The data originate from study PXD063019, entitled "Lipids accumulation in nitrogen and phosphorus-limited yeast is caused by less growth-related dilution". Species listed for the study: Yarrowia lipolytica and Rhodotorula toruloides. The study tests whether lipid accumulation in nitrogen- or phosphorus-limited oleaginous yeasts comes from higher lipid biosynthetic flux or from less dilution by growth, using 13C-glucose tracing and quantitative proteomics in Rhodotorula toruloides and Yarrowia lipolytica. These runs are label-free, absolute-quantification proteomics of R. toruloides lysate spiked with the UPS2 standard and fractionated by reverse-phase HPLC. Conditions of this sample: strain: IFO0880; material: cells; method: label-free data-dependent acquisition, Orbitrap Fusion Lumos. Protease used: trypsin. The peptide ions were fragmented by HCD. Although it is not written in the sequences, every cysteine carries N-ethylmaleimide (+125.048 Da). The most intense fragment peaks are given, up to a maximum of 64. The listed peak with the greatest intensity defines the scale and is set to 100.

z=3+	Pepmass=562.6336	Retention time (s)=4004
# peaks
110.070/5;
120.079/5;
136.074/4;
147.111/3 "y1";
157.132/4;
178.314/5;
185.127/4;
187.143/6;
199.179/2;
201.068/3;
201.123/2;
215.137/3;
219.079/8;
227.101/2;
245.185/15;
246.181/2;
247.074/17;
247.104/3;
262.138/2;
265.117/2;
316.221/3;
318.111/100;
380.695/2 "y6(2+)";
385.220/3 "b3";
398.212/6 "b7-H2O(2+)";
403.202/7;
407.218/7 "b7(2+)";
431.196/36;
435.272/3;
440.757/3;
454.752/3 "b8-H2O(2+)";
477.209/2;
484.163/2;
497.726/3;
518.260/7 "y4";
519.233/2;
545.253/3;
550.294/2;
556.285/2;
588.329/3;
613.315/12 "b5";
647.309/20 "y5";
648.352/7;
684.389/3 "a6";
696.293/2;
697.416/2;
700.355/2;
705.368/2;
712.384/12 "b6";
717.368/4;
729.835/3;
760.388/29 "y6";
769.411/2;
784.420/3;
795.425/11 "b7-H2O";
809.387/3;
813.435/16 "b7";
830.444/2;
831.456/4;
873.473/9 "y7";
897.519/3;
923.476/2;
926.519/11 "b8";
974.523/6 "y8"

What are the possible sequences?
DRLPMVTIIEDQQK
Reliability: secure